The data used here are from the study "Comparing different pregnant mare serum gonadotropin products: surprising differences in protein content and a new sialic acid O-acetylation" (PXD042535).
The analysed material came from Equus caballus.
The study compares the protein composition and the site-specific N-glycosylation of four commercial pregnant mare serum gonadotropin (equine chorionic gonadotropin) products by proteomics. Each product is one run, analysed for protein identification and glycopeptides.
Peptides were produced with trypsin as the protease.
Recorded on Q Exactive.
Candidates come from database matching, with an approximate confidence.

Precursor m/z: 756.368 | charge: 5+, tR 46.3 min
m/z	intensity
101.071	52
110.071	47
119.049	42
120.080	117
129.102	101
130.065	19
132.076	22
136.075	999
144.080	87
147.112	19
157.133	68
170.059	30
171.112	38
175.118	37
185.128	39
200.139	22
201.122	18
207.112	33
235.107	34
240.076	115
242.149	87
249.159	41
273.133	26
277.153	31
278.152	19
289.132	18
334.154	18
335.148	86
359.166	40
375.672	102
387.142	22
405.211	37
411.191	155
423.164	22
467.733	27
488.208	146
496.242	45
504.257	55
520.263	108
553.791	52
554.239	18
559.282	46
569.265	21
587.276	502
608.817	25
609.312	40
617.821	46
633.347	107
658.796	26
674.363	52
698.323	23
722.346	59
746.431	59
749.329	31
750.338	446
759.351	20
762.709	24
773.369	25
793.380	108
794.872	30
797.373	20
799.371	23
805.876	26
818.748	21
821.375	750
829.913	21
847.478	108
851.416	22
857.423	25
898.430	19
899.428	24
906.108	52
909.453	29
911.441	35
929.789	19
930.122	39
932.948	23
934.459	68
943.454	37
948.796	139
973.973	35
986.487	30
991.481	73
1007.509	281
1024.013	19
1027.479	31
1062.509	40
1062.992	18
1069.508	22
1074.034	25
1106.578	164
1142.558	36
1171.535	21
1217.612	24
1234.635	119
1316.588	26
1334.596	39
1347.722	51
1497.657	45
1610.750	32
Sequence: RSDEVYALGAFDGLHTVEGSYYLQVC[Carbamidomethyl]TLLK[Carbamidomethyl]C[Carbamidomethyl]R
Chance of being right: 90%
Modifications: carbamidomethylation on C26, carbamidomethylation on K30 and carbamidomethylation on C31
Formula: C166H257N45O52S2
Calculated mass: 3776.8291 Da
Fragment annotation: imm. Q = 101.071, imm. H = 110.071, imm. F = 120.080, imm. Y = 136.075, int. AL-CO = 157.133, int. LG = 171.112, y1 = 175.118, int. AL = 185.128, int. TV = 201.122, int. YA-CO = 207.112, int. YA = 235.107, int. LQ = 242.149, int. YL-CO = 249.159, int. YL = 277.153, y2 = 335.148, b3 = 359.166, b6 2+ = 375.672, int. YLQ = 405.211, b7 2+ = 411.191, b8 2+ = 467.733, b4 = 488.208, b9 2+ = 496.242, y7 2+ = 504.257, y3 = 520.263, y8 2+ = 553.791, a5 = 559.282, b5-H2O = 569.265, b5 = 587.276, y9-H2O 2+ = 608.817, y9-NH3 2+ = 609.312, y9 2+ = 617.821, y4 = 633.347, y10 2+ = 674.363, a6 = 722.346, y5 = 746.431, b6 = 750.338, a7 = 793.380, y20 3+ = 818.748, b7 = 821.375, y6 = 847.478, y22 3+ = 906.108, y14 2+ = 909.453, y23 3+ = 929.789, y23 3+ isotope = 930.122, b8 = 934.459, y24 3+ = 948.796, y15 2+ = 973.973, y25 3+ = 986.487, b9 = 991.481, y7 = 1007.509, b10 = 1062.509, y17 2+ = 1074.034, y8 = 1106.578, y18 2+ = 1142.558, y9-NH3 = 1217.612, y9 = 1234.635, y10 = 1347.722